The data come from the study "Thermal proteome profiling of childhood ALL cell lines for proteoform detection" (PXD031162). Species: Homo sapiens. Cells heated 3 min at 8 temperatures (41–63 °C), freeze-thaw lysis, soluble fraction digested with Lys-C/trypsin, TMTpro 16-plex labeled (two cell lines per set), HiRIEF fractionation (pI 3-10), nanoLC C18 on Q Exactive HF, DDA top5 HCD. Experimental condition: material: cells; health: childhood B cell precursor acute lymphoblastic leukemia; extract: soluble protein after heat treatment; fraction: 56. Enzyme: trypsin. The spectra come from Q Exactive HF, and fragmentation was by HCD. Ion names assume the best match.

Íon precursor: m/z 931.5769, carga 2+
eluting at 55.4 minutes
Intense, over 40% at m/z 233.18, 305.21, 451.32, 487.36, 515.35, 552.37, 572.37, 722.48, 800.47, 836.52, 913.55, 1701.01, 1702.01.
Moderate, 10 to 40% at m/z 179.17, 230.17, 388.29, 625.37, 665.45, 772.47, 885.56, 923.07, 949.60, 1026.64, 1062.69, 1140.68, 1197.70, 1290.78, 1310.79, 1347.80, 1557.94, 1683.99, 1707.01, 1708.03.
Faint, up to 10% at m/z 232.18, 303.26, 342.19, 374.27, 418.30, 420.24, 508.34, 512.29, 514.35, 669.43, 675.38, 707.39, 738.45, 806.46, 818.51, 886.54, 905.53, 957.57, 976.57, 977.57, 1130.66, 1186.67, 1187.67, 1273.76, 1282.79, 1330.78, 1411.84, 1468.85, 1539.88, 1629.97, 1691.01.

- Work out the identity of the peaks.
  305.21 tag ion | 342.19 int PML | 374.27 a1 | 451.32 y1 | 487.36 a2 | 515.35 b2 | 552.37 y2 | 572.37 b3 | 665.45 y3 | 669.43 b4 | 722.48 y4 | 772.47 a5 | 800.47 b5 | 818.51 y5-H2O | 836.52 y5 | 885.56 a6 | 913.55 b6 | 923.07 precursor-NH3++ | 949.60 y6 | 1026.64 b7 | 1062.69 y7 | 1140.68 b8 | 1197.70 b9 | 1273.76 y9-NH3 | 1282.79 a10 | 1290.78 y9 | 1310.79 b10 | 1330.78 y10-NH3 | 1347.80 y10 | 1411.84 b11

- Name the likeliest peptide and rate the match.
  (+304.21)-PLGPMLLNGLTK(+304.21) (confidence 99%)